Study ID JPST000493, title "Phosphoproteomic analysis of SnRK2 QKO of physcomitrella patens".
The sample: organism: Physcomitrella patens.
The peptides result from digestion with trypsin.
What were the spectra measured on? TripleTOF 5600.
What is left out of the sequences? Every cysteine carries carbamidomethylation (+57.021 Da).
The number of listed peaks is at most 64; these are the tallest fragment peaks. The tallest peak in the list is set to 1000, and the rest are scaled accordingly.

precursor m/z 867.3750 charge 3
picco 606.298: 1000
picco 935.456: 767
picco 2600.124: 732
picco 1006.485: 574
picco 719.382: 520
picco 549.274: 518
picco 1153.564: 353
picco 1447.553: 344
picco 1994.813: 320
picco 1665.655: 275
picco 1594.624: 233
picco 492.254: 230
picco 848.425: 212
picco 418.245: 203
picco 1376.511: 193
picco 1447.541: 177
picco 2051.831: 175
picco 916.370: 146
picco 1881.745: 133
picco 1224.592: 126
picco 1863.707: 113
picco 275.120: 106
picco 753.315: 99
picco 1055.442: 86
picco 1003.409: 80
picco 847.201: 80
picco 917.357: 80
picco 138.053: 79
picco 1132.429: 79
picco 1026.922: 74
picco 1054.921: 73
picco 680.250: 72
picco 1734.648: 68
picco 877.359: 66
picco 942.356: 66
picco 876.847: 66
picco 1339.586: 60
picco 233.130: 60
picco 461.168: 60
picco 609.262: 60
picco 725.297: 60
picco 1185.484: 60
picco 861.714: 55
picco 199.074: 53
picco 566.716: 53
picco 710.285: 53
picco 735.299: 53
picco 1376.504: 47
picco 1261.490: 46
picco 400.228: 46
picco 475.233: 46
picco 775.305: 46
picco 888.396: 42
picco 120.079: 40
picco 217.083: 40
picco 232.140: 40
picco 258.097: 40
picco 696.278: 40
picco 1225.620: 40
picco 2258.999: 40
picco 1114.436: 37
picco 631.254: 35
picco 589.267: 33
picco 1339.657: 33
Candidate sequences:
1) HHGYNSGYSEEDAFASELGGPYGR - 0.99
Modified residues: none
Formula: C113H154N32O40
Precursor error: +1.2 ppm
Intensity explained: 76%
Cleavages seen: 18 of 23
Peak identities: 120.079 [immonium F], 217.083 [int. SE], 232.140 [y2], 275.120 [b2], 475.233 [y4-NH3], 492.254 [y4], 549.274 [y5], 566.716 [b10²⁺], 589.267 [y6-NH3], 606.298 [y6], 609.262 [b5], 631.254 [b11²⁺], 680.250 [b12-NH3²⁺], 696.278 [b6], 719.382 [y7], 735.299 [b7-H2O], 753.315 [b7], 848.425 [y8], 861.714 [parent-NH3³⁺], 876.847 [b16²⁺], 916.370 [b8], 935.456 [y9], 1003.409 [b9], 1006.485 [y10], 1054.921 [b20²⁺], 1114.436 [b10-H2O], 1132.429 [b10], 1153.564 [y11], 1224.592 [y12], 1261.490 [b11], 1376.511 [b12], 1447.553 [b13], 1594.624 [b14], 1665.655 [b15], 1734.648 [b16-H2O], 1863.707 [b17-H2O], 1881.745 [b17], 1994.813 [b18], 2051.831 [b19]